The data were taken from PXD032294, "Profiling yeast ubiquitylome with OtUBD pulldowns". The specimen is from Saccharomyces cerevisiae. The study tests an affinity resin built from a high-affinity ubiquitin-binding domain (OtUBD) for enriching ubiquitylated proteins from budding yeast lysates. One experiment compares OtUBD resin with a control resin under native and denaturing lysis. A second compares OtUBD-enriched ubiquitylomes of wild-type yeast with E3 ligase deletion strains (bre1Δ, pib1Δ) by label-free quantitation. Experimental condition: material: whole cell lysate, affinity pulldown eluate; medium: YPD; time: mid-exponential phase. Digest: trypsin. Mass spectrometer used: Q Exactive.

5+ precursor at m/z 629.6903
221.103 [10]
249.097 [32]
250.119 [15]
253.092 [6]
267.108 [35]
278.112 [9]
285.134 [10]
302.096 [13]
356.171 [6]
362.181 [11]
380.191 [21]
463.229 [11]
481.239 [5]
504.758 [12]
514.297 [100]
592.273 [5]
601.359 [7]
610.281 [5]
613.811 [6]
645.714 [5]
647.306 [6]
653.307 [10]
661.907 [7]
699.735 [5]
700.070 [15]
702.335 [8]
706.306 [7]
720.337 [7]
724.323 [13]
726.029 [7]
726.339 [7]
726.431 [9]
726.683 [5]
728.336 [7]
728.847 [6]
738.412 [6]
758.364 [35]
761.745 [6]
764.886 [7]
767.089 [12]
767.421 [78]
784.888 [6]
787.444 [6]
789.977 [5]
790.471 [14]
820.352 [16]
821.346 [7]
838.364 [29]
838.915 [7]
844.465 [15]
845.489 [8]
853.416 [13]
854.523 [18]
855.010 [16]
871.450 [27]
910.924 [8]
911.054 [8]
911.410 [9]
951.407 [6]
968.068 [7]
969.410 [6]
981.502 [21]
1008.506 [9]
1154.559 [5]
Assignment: EHLTEGGNMAFHN[+0.9840]HLNDFAHIEDPLER
Posterior probability: 0.95
Chemical formula: C136H198N40O45S
Theoretical neutral mass: 3143.4155 Da
Protein match: Inorganic phosphate transporter PHO84 (PHO84, P25297)
Taxon: Saccharomyces cerevisiae
Observed mass: 3143.415 Da
Residues the ladder does not order: E1-H2, L15-D17, F18-A19, E22-D23, P24-R27
Annotated peaks: b2-H2O = 249.097; internal HN[+0.9840] = 253.092; b2 = 267.108; internal FH = 285.134; internal AFH = 356.171; b3-H2O = 362.181; b3 = 380.191; b4-H2O = 463.229; b4 = 481.239; y8^2+ = 504.758; y4 = 514.297; b5-H2O = 592.273; b5 = 610.281; y10^2+ = 613.811; y16^3+ = 653.307; y17^3+ = 702.335; b7-H2O = 706.306; b7 = 724.323; y6 = 758.364; y13^2+ = 784.888; b8-H2O = 820.352; b8-NH3 = 821.346; b8 = 838.364; y14^2+ = 853.416; y7 = 871.450; y15^2+ = 910.924; b9 = 969.410; y8 = 1008.506